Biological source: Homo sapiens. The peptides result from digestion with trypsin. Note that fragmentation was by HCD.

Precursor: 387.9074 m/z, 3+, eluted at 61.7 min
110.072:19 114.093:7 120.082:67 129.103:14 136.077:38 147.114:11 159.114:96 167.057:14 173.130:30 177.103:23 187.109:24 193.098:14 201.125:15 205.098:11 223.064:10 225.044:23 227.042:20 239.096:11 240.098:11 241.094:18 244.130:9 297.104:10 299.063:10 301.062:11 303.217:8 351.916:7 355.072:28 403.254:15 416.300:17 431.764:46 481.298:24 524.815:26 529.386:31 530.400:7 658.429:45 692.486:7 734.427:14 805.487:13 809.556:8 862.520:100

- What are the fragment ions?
  120.082 immonium F; 129.103 y1-H2O; 147.114 y1; 159.114 int. SV-CO; 173.130 a2; 177.103 int. GF-CO; 187.109 int. SV; 201.125 b2; 205.098 int. GF; 244.130 int. SVG; 303.217 y2; 403.254 y6++; 416.300 y3; 431.764 y7++; 481.298 y8++; 524.815 y9++; 529.386 y4; 658.429 y5; 862.520 y7

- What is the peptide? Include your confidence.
  LSVGFELLRK
Match confidence: near certain

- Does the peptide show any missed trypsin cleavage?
  The sequence shows 1: after R9.

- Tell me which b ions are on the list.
  b2.